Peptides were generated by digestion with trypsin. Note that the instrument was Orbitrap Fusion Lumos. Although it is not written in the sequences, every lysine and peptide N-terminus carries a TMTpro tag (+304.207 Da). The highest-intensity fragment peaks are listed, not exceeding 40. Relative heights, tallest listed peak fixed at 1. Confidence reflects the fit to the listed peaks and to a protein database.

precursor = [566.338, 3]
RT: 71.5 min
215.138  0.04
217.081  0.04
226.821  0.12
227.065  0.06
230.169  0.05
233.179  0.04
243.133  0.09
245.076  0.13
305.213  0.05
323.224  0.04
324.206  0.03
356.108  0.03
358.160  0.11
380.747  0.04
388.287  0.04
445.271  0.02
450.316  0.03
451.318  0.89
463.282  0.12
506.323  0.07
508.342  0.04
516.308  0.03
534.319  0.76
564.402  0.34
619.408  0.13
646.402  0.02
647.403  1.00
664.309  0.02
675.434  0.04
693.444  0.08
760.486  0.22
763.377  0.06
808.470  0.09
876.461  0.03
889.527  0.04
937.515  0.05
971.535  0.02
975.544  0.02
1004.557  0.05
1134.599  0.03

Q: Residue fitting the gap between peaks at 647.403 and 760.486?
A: The peaks are 113.083 apart, matching leucine or isoleucine (L/I) with residue mass 113.084.

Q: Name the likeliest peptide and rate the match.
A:
1. GTAILEDELK - 0.99

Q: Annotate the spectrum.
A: {"647.403": "b4", "451.318": "y1", "534.319": "b3", "564.402": "y2", "760.486": "b5", "619.408": "a4", "245.076": "int(ED)", "463.282": "b2", "358.160": "int(LED)", "808.470": "y4", "243.133": "int(LE)", "693.444": "y3", "506.323": "a3", "227.065": "int(ED-H2O)", "305.213": "cleaved tag", "937.515": "y5", "1004.557": "b7", "675.434": "y3-H2O", "889.527": "b6", "217.081": "int(ED-CO)", "215.138": "int(LE-CO)", "516.308": "b3-H2O", "445.271": "b2-H2O"}

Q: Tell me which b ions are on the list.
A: b2, b3, b4, b5, b6 and b7.